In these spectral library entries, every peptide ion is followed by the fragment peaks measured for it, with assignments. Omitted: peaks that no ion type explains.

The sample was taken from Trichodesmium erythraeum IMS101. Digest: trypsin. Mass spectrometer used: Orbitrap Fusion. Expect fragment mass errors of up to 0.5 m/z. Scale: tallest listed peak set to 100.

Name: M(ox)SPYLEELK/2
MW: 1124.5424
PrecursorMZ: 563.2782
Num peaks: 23
129.21 15 y1-H2O
136.20 7 imm Y
147.19 22 y1
207.16 64 a2
235.18 36 b2
243.22 12 y2-NH3
260.24 32 y2
371.26 16 y3-H2O
372.18 23 y3-NH3
373.24 5 y3-NH3 M+1
389.24 15 y3
446.26 30 y7^2
500.28 11 y4-H2O
518.34 35 y4
519.24 10 y4 M+1
631.34 66 y5
719.31 5 b6-H2O
794.44 64 y6
795.44 27 y6 M+1
891.50 100 y7
892.45 50 y7 M+1
978.48 12 y8
979.49 7 b8
Chance of being right: 99%

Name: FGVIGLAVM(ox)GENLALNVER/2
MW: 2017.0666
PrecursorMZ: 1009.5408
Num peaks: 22
175.16 47 y1
205.12 33 b2
304.17 61 y2 or b3
389.22 25 a4
403.16 27 y3
446.26 53 a5
474.15 30 b5
500.25 29 y4-NH3
517.26 57 y4
559.28 27 a6
630.39 30 y5
631.39 36 y11^2
701.39 40 y6
814.43 30 y7
928.49 29 y8
1057.50 27 y9
1114.55 100 y10
1261.58 50 y11
1262.51 32 y11 M+1
1360.69 26 y12
1431.61 32 y13
1601.71 24 y15
Chance of being right: 99%

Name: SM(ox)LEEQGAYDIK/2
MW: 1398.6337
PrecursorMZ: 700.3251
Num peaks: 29
129.19 8 y1-H2O
136.10 24 imm Y
147.17 22 y1
217.12 22 b2-H2O
235.10 100 b2
243.20 13 y2-NH3
260.26 39 y2
348.16 29 b3
375.22 23 y3
477.23 8 b4
520.28 8 y4-H2O
538.26 31 y4
539.29 9 y4 M+1
609.36 9 y5
666.32 44 y6
667.36 11 y6 M+1
776.37 8 y7-H2O
777.41 28 y7-NH3
778.38 9 y7-NH3 M+1
794.38 21 y7
905.48 14 y8-H2O
906.44 19 y8-NH3
923.44 38 y8
924.41 15 y8 M+1
1034.45 13 y9-H2O
1052.49 39 y9
1053.48 21 y9 M+1
1165.52 53 y10
1166.55 23 y10 M+1
Chance of being right: 99%

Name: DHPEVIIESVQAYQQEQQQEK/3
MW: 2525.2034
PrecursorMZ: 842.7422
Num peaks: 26
136.09 32 imm Y
147.04 25 y1
240.10 30 b4^2
253.14 31 b2
404.24 25 y3
479.21 25 b4
514.22 29 y4-H2O
532.26 28 y4
578.24 86 b5
579.28 28 b5 M+1
660.32 35 y5
691.32 100 b6
787.34 27 b7-NH3
789.33 55 y6
790.37 31 y6 M+1
804.44 65 b7
917.40 56 y7
933.45 54 b8
934.47 35 b8 M+1
1002.46 74 b9-H2O
1020.45 58 b9
1045.44 42 y8
1208.52 41 y9
1209.51 35 y9 M+1
1279.51 40 y10
1280.52 30 y10 M+1
Chance of being right: 99%